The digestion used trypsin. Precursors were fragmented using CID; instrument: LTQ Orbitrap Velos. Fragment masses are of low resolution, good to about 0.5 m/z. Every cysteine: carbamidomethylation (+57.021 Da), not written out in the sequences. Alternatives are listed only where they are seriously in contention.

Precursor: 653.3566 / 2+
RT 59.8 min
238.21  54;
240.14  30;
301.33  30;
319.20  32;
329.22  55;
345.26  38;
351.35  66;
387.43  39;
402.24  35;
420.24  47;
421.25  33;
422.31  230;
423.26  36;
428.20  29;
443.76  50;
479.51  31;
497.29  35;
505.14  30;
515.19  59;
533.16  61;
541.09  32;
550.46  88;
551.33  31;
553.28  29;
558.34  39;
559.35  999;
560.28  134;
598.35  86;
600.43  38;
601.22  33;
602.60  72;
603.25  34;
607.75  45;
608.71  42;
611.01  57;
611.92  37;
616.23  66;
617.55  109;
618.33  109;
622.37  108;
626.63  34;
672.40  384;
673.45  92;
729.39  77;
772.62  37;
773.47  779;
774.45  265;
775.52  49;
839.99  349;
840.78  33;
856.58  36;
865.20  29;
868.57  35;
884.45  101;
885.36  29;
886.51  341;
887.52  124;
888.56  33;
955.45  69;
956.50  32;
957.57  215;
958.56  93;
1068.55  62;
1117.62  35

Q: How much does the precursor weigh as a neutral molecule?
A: Take the m/z, subtract 1.00728, multiply what remains by 2, and you get 1304.699 Da.

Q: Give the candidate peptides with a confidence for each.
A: TSCALTIHAIGR[Label:13C(6)]
Confidence: 0.99

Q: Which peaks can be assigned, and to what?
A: 238.21 = y2; 351.35 = y3; 422.31 = y4; 559.35 = y5; 672.40 = y6; 773.47 = y7; 886.51 = y8; 443.76 = y8(2+); 957.57 = y9; 1117.62 = y10; 420.24 = b4; 533.16 = b5; 884.45 = b8; 955.45 = b9; 1068.55 = b10; 868.57 = y8-H2O; 550.46 = y10-H2O(2+); 402.24 = b4-H2O; 515.19 = b5-H2O; 616.23 = b6-H2O; 729.39 = b7-H2O; 505.14 = a5; 423.26 = y4 M+1; 560.28 = y5 M+1; 673.45 = y6 M+1; 774.45 = y7 M+1; 885.36 = b8 M+1; 887.52 = y8 M+1; 956.50 = b9 M+1; 958.56 = y9 M+1

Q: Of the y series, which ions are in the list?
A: y2, y3, y4, y5, y6, y7, y8, y9 and y10.

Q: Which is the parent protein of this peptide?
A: Proteasome adapter and scaffold protein ECM29 (ECPAS, Q5VYK3), residues 1457 to 1468.